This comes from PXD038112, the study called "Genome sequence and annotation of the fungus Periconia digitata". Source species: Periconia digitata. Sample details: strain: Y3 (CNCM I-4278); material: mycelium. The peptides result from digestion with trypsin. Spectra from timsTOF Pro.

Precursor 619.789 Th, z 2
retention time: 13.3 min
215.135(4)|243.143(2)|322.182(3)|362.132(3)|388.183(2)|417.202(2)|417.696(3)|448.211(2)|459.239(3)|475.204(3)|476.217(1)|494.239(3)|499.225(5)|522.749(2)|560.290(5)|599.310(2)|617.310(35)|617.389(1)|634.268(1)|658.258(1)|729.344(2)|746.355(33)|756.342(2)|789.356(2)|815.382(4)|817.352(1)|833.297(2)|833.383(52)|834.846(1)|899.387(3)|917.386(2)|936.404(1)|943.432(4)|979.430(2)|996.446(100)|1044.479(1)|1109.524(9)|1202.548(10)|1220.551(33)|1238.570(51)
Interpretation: EIYSEGTHFR
Conf.: 99%
Next best: none found
Molecular formula: C55H79N15O18; Calculated monoisotopic mass: 1237.5728 Da; Explained intensity: 78%; Backbone bonds with an ion: 8 of 9; Protein: Band 7 domain-containing protein (PDIGIT_LOCUS8175, A0A9W4UIV3); Observed mass: 1237.563 Da; Residues the ladder does not order: F9-R10
Peak identities: 215.135 is a2, 322.182 is y2, 388.183 is b3-H2O, 417.202 is y7^2, 459.239 is y3, 560.290 is y4, 599.310 is y5-H2O, 617.310 is y5, 729.344 is y6-NH3, 746.355 is y6, 815.382 is y7-H2O, 833.383 is y7, 899.387 is b8-H2O, 917.386 is b8, 979.430 is y8-NH3, 996.446 is y8, 1109.524 is y9, 1238.570 is parent